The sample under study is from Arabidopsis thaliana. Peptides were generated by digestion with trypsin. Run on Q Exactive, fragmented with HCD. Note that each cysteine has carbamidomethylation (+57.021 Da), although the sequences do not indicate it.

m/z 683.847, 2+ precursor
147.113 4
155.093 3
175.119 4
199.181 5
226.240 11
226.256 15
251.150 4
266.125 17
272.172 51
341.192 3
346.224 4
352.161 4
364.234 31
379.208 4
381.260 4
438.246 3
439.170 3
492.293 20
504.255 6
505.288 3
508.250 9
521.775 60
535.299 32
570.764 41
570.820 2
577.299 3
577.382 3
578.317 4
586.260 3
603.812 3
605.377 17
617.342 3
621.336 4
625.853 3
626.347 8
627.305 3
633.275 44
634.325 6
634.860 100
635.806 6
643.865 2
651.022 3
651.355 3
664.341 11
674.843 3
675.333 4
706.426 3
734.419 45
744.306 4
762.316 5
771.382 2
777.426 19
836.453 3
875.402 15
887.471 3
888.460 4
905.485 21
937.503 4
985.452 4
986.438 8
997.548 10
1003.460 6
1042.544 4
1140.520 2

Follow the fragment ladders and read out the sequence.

A precursor at m/z 683.847 with charge 2+ means a neutral mass of 1365.679 Da.

y ions: C-terminus first, starting mass water plus a proton (19.018):
y1 175.119: +156.101 = R
y2 272.172: +97.053 = P
y3 439.170: +166.998 = S(+79.97)
y5 633.275: +194.105 = maybe P + P
y6 762.316: +129.041 = E
y7 875.402: +113.086 = L/I
y8 1003.460: +128.058 = Q
y9 1140.520: +137.060 = H
Spacing between the final y ion and MH+: 226.17 = maybe L/I + L/I

b fragments, read from the N-terminus, starting with one proton (1.007):
b(n) 364.234: +363.227 = an unassigned stretch
b(n) 492.293: +128.059 = Q
b(n) 605.377: +113.084 = L/I
b(n) 734.419: +129.042 = E

Combined: <gap 226.17>HQLE<gap 194.105>S[+79.9663]PR. These steps give only the mass of each gap. L is written for L/I.

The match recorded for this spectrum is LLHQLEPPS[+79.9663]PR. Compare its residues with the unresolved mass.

226.17: LL, 226.168 by calculation
194.105: PP, 194.106 by calculation
Peptide mass: 1365.681 Da (calculated).

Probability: 99%
Identified fragments: prec-98^2+ (634.860), y9-98^2+ (521.775), y2 (272.172), b6 (734.419), y5 (633.275), y9^2+ (570.764), y5-98 (535.299), b3 (364.234), y8-98 (905.485), b4 (492.293), y7-98 (777.426), b5 (605.377), int. HQ (266.125), y7 (875.402), y6-98 (664.341), b9-98 (997.548), int. HQLE (508.250), y8-17 (986.438), y8 (1003.460), y6 (762.316), a2 (199.181), y10-98^2+ (578.317), int. LH (251.150), int. LHQ (379.208), b3-18 (346.224), y6-18 (744.306), y9-98 (1042.544), y1 (175.119), y8-18 (985.452), prec-17^2+ (675.333), y4-98 (438.246), y3 (439.170), y3-98 (341.192), y10^2+ (627.305), a5 (577.382), a6 (706.426), prec-18^2+ (674.843), y9 (1140.520)